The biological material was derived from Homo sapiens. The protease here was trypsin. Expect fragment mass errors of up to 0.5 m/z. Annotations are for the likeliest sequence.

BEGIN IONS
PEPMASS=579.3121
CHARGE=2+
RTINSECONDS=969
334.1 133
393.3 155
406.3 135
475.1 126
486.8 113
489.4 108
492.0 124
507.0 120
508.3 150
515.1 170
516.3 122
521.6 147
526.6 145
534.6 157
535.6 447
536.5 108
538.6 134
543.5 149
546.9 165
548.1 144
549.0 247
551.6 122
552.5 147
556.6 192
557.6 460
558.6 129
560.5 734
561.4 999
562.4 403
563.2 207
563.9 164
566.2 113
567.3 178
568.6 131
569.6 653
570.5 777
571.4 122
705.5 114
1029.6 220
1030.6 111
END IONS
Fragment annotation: 406.3 (y4); 535.6 (y5 +Q[+0.9840]); 705.5 (y7 +AV); 1029.6 (y11); 570.5 (parent-H2O^2+); 536.5 (y5 M+1); 1030.6 (y11 M+1)
Putative peptide: KGPGLAVQ[+0.9840]SGDK
Assignment confidence: 45%